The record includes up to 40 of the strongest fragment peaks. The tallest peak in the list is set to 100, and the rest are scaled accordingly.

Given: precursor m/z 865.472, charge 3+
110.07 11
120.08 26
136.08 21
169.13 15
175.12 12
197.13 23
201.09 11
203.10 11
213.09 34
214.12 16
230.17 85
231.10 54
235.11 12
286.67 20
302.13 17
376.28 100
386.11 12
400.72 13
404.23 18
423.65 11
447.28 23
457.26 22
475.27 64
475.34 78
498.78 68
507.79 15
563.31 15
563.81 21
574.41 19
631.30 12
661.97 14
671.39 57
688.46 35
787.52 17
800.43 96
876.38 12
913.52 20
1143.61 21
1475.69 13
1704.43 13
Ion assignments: 376.28 = y1 +K[+229.1629], 475.34 = y2 +V, 574.41 = y3 +V, 688.46 = y4 +N, 787.52 = y5 +V, 404.23 = b2 +[+229.1629]-SS, 475.27 = b3 +A, 671.39 = b5 +PV, 800.43 = b6 +E, 913.52 = b7 +L, 1143.61 = b9 +TE, 457.26 = b3-H2O, 447.28 = a3, 169.13 = PV-CO internal, 197.13 = PV internal, 201.09 = EA internal, 203.10 = TE-CO internal, 213.09 = TE-H2O internal, 214.12 = VN internal, 231.10 = TE internal, 235.11 = YA internal, 302.13 = TEA internal, 136.08 = imm(Y), 230.17 = cleaved tag
What it could be:
- [+229.1629]-SSAPVELTEAETEYAVNVVK[+229.1629]	0.99
Molecular formula: C109[13C]8H190N24[15N]2O39
Explained intensity: 75%
Bond coverage: 11 of 19
Measured neutral mass: 2593.394 Da

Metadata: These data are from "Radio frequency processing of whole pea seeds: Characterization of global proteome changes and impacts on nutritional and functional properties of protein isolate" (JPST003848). Sample organism: Lathyrus oleraceus subsp. oleraceus. The enzyme used for digestion was trypsin. Mass spectrometer Q Exactive, fragmentation HCD.